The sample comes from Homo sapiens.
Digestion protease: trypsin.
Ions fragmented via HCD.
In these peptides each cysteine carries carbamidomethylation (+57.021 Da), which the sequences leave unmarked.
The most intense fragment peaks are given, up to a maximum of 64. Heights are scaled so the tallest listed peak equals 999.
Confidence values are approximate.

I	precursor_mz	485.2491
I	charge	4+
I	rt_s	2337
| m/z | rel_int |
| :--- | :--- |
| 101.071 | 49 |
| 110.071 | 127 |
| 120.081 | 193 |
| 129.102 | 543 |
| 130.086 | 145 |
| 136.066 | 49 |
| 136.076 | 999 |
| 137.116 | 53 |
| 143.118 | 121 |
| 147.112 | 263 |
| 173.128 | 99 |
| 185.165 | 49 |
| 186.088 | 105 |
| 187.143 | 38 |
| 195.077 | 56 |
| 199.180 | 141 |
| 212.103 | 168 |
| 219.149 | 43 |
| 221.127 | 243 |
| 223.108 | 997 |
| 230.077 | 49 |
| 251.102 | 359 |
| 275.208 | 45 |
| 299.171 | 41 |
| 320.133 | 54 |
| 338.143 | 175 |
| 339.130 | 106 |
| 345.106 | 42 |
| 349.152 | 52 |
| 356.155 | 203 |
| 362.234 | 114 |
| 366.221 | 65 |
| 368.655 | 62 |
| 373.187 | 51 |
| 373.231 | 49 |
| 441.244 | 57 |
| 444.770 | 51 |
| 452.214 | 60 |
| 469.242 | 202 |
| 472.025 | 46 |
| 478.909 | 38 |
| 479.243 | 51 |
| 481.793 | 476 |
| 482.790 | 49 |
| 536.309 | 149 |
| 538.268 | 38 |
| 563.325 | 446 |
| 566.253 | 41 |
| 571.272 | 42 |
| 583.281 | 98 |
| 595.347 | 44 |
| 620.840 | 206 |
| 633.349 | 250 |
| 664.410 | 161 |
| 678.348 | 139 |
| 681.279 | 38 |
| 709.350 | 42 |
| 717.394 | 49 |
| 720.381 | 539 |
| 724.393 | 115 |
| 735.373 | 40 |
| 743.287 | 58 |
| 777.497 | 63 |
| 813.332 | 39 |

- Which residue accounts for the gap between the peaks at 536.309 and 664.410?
  The interval measures 128.101 and matches lysine (K), residue mass 128.095.

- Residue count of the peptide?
  Length: 17 residues.

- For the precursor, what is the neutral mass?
  1936.967 Da [(m/z − 1.00728) × 4].

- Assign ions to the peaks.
  101.071 is imm Q; 120.081 is imm F; 129.102 is y1-H2O; 130.086 is y1-NH3; 136.076 is imm Y; 147.112 is y1; 186.088 is int. GQ; 195.077 is b2-NH3; 212.103 is b2; 230.077 is int. ND; 275.208 is y2; 299.171 is int. GQL; 338.143 is b4-H2O; 339.130 is b4-NH3; 345.106 is int. NDD; 349.152 is int. YGQ; 356.155 is b4; 441.244 is a5; 444.770 is y7-NH3^2; 452.214 is b5-NH3; 469.242 is b5; 481.793 is y8^2; 536.309 is y4; 563.325 is y9^2; 566.253 is b6-NH3; 583.281 is b6; 620.840 is y10^2; 664.410 is y5; 678.348 is y11^2; 681.279 is b7-NH3; 735.373 is y12^2; 777.497 is y6; 813.332 is b8

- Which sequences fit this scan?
  NPSGINDDYGQLKNFKK (firm, 99%)

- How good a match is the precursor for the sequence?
  The error is +1.5 ppm relative to the theoretical m/z of 485.2483.

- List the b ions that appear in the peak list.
  b2, b4, b5, b6 and b8.